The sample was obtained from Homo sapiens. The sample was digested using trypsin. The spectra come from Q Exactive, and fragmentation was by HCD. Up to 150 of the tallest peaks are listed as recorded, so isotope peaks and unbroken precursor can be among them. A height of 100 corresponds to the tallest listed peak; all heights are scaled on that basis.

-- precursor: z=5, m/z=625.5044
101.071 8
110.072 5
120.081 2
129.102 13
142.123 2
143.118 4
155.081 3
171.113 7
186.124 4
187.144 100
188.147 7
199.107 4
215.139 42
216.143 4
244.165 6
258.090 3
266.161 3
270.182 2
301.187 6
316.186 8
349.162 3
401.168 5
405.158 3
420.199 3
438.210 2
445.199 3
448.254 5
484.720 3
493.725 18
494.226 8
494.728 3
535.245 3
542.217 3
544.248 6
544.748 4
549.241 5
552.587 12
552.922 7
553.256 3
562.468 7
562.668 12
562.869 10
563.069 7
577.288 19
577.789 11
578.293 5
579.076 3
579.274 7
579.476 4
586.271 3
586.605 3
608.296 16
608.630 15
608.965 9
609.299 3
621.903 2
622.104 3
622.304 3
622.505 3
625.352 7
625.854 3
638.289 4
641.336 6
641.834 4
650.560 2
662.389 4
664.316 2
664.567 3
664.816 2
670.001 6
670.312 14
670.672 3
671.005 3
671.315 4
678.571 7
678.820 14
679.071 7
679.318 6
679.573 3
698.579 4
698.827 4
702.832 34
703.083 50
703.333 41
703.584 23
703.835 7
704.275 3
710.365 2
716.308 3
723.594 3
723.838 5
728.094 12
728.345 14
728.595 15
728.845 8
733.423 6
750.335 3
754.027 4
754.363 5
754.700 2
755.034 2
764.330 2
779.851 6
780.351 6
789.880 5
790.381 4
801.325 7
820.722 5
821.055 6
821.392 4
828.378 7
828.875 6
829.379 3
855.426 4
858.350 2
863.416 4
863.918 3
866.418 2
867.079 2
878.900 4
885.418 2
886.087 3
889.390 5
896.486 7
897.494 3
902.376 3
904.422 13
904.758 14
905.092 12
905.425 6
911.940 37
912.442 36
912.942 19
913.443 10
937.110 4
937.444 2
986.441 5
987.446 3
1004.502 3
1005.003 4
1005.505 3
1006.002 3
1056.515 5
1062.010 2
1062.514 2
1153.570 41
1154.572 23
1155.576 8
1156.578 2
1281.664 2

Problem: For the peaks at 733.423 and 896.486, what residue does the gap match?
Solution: The two peaks differ by 163.063; this matches tyrosine (Y), residue mass 163.063.

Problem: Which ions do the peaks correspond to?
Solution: 110.072 [immonium H]; 120.081 [immonium F]; 129.102 [y1-H2O]; 155.081 [PG internal]; 171.113 [TP-CO internal]; 186.124 [GK internal]; 187.144 [a2]; 188.147 [a2 iso1]; 199.107 [TP internal]; 215.139 [b2]; 216.143 [b2 iso1]; 244.165 [y2]; 258.090 [PC(cam) internal]; 266.161 [HK internal]; 301.187 [y3]; 316.186 [b3]; 349.162 [PGGH internal]; 405.158 [PFC(cam) internal]; 420.199 [PGGHA internal]; 438.210 [HDGK internal]; 448.254 [y4]; 542.217 [PFC(cam)H internal]; 549.241 [PGGHAE internal]; 562.468 [y25^5]; 562.668 [y25^5 iso1]; 562.869 [y25^5 iso2]; 563.069 [y25^5 iso3]; 577.288 [y10++]; 577.789 [y10++ iso1]; 578.293 [y10++ iso2]; 608.296 [y15+++]; 608.630 [y15+++ iso1]; 608.965 [y15+++ iso2]; 609.299 [y15+++ iso3]; 621.903 [prec-H2O^5]; 622.104 [prec-NH3^5]; 622.304 [prec-NH3^5 iso1]; 622.505 [prec-NH3^5 iso2]; 641.336 [y11++]; 641.834 [y11++ iso1]; 662.389 [y6]; 670.001 [y17+++]; 670.312 [PFC(cam)HK internal]; 671.315 [PFC(cam)HK internal iso1]; 733.423 [y7]; 754.027 [y19+++]; 754.363 [y19+++ iso1]; 754.700 [y19+++ iso2]; 755.034 [y19+++ iso3]; 789.880 [y13++]; 790.381 [y13++ iso1]; 820.722 [y21+++]; 821.055 [y21+++ iso1]; 821.392 [y21+++ iso2]; 863.416 [y14++]; 863.918 [y14++ iso1]; 885.418 [y23+++]; 896.486 [y8]; 897.494 [y8 iso1]; 904.422 [y24+++]; 904.758 [y24+++ iso1]; 905.092 [y24+++ iso2]; 905.425 [y24+++ iso3]; 911.940 [y15++]; 912.442 [y15++ iso1]; 912.942 [y15++ iso2]; 913.443 [y15++ iso3]; 1004.502 [y17++]; 1005.003 [y17++ iso1]; 1005.505 [y17++ iso2]; 1006.002 [y17++ iso3]; 1056.515 [y9]; 1062.010 [y18++]; 1062.514 [y18++ iso1]; 1153.570 [y10]; 1154.572 [y10 iso1]; 1155.576 [y10 iso2]; 1156.578 [y10 iso3]; 1281.664 [y11]

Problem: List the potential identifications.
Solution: TLTPGGHAEHDGKPFC(cam)HKPC(cam)YATLFGPK
Match confidence: 99%
Also possible: -